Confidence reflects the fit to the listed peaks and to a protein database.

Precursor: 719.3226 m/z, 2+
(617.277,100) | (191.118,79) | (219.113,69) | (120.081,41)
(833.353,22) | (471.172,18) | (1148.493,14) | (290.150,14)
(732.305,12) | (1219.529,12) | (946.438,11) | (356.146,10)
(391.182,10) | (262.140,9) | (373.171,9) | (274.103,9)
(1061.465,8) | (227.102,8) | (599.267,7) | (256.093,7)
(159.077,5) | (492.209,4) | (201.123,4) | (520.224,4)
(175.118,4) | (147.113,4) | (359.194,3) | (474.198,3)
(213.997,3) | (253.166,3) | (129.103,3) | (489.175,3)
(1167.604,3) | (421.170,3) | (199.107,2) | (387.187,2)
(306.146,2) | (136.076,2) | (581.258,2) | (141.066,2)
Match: AFASDITDPEEDK (very strong)
PTMs: none
Chemical formula: C61H92N14O26
Calculated mass: 1436.6307 Da
Precursor mass error: -0.1 ppm
Intensity explained: 95%
Bonds covered: 11 of 12
Source protein: S-arrestin (Sag, P20443)
Protein's organism: Mus musculus
Ion assignments:
(617.277,100) [y5] | (191.118,79) [a2] | (219.113,69) [b2] | (120.081,41) [immonium F]
(833.353,22) [y7] | (471.172,18) [int. DPEE] | (1148.493,14) [y10] | (290.150,14) [b3]
(732.305,12) [y6] | (1219.529,12) [y11] | (946.438,11) [y8] | (356.146,10) [int. PEE]
(391.182,10) [y3] | (262.140,9) [y2] | (373.171,9) [y3-H2O] | (274.103,9) [int. ASD]
(1061.465,8) [y9] | (227.102,8) [int. PE] | (599.267,7) [y5-H2O] | (256.093,7) [int. ASD-H2O]
(159.077,5) [int. AS] | (492.209,4) [b5] | (201.123,4) [?] | (520.224,4) [y4]
(175.118,4) [?] | (147.113,4) [y1] | (359.194,3) [?] | (474.198,3) [b5-H2O]
(213.997,3) [?] | (253.166,3) [?] | (129.103,3) [y1-H2O] | (489.175,3) [?]
(1167.604,3) [?] | (421.170,3) [int. FASD] | (199.107,2) [int. PE-CO] | (387.187,2) [int. ASDI]
(306.146,2) [int. FAS] | (136.076,2) [?] | (581.258,2) [?] | (141.066,2) [int. AS-H2O]

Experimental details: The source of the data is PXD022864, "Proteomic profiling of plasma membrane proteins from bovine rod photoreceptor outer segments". Species listed for the study: Bos taurus and Mus musculus. Sample details: material: retina serial section; section number: 2. Digestion enzyme: trypsin. Instrument used: Q Exactive HF. Fragmentation used: HCD.